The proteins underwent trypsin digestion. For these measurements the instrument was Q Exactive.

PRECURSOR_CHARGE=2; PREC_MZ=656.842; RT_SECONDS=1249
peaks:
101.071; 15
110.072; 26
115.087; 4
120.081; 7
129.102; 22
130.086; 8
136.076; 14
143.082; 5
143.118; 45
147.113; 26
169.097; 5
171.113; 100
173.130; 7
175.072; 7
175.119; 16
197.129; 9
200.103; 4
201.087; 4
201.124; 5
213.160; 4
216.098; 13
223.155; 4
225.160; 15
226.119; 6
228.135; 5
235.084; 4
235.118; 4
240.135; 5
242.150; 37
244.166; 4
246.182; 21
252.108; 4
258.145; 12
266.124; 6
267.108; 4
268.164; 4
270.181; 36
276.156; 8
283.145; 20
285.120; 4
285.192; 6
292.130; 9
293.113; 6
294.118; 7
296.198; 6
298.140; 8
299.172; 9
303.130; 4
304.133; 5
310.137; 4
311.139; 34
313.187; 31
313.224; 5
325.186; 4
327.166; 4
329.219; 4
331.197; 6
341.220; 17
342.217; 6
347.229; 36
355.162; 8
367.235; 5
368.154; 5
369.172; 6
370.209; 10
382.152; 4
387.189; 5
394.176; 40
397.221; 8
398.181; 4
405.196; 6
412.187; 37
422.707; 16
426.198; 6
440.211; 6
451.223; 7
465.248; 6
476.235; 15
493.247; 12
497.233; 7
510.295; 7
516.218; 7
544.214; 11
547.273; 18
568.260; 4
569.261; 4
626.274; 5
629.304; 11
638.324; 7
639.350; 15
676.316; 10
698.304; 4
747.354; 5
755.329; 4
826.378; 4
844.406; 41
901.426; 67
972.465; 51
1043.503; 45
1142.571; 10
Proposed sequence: VAVAAGPAEAAEEK (confidence 99%)
Formula: C56H93N15O21; Intensity explained: 53%; Backbone bonds with an ion: 12 of 13; Precursor neutral mass: 1311.669 Da; Specificity: one end was not made by the enzyme
Interpreted peaks: 171.113 b2 | 901.426 y9 | 972.465 y10 | 1043.503 y11 | 143.118 a2 | 844.406 y8 | 242.150 internal-AVA | 270.181 b3 | 313.187 internal-AVAA | 147.113 y1 | 129.102 y1-H2O | 547.273 y5 | 341.220 b4 | 422.707 y8^2 | 476.235 y4 | 258.145 y2-H2O | 676.316 y6 | 1142.571 y12 | 299.172 internal-VAAG | 130.086 y1-NH3 | 298.140 internal-PAE | 276.156 y2 | 355.162 internal-GPAE | 226.119 internal-AGP | 405.196 y3 | 747.354 y7 | 169.097 internal-PA | 313.224 a4 | 387.189 y3-H2O | 143.082 internal-AA | 569.261 internal-PAEAAE | 115.087 internal-AA-CO | 201.087 internal-AE | 200.103 internal-AAG